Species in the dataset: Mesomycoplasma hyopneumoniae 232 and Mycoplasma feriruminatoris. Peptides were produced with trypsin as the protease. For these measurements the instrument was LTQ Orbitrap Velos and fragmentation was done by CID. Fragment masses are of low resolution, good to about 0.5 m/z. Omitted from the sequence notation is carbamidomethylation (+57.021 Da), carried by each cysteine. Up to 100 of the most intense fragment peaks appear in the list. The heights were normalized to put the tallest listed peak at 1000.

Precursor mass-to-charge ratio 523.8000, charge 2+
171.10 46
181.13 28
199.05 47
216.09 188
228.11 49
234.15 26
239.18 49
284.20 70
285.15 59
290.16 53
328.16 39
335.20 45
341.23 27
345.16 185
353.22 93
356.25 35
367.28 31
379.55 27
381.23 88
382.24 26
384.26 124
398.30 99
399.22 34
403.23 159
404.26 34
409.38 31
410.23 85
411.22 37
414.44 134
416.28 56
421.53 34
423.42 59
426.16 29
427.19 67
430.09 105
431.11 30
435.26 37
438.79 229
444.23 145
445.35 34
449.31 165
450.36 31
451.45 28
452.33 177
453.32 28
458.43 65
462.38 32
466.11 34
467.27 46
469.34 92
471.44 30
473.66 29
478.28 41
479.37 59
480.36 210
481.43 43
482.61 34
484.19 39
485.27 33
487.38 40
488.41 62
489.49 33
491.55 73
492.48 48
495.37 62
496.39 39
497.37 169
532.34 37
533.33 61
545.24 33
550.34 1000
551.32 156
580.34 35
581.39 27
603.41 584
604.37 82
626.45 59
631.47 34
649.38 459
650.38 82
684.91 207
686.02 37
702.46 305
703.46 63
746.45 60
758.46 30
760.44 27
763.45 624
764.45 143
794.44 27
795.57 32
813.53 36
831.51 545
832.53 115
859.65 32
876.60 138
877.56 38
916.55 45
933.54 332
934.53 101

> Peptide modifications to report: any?
The answer is no.

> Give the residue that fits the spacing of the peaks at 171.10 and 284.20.
Measured gap 113.10 versus residue mass 113.08: a match to leucine or isoleucine (L/I).

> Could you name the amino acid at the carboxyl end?
Lysine, K.

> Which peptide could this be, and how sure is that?
IGLNVTNTSK (90%)

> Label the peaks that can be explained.
234.15 -> y2+ | 335.20 -> y3+ | 449.31 -> y4+ | 550.34 -> y5+ | 649.38 -> y6+ | 763.45 -> y7+ | 876.60 -> y8+ | 438.79 -> y8++ | 933.54 -> y9+ | 171.10 -> b2+ | 284.20 -> b3+ | 398.30 -> b4+ | 497.37 -> b5+ | 813.53 -> b8+ | 216.09 -> y2-H2O+ | 532.34 -> y5-H2O+ | 533.33 -> y5-NH3+ | 631.47 -> y6-H2O+ | 746.45 -> y7-NH3+ | 916.55 -> y9-NH3+ | 381.23 -> b4-NH3+ | 479.37 -> b5-H2O+ | 480.36 -> b5-NH3+ | 580.34 -> b6-H2O+ | 795.57 -> b8-H2O+ | 469.34 -> a5+ | 399.22 -> b4+ M+1 | 450.36 -> y4+ M+1 | 481.43 -> b5-NH3+ M+1 | 551.32 -> y5+ M+1 | 650.38 -> y6+ M+1 | 764.45 -> y7+ M+1 | 877.56 -> y8+ M+1 | 934.53 -> y9+ M+1